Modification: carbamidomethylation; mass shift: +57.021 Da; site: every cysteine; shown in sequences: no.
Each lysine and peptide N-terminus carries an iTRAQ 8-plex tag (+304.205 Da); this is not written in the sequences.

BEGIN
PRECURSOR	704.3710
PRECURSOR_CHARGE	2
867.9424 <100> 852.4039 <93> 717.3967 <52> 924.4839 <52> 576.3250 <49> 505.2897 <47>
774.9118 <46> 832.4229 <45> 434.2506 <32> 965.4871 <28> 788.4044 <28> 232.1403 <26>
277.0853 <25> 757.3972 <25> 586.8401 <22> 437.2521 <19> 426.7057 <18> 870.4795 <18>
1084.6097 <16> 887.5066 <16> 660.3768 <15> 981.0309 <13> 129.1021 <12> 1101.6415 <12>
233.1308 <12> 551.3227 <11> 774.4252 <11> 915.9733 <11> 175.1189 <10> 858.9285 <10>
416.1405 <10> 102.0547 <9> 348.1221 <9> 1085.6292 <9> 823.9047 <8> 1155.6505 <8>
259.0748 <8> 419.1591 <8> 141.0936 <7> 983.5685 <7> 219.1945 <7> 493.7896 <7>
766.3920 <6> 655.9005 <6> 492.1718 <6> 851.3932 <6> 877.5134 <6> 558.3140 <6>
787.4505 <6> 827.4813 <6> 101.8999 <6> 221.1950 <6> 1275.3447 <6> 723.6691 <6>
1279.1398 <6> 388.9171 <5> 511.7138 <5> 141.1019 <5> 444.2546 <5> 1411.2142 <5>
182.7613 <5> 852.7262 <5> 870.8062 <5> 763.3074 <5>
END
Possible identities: unknown

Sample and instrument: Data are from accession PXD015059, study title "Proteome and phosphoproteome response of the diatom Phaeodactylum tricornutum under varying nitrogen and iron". Sample organism: Phaeodactylum tricornutum. The sample: material: cells; fraction: fraction 2. Spectra were acquired on LTQ Orbitrap Velos.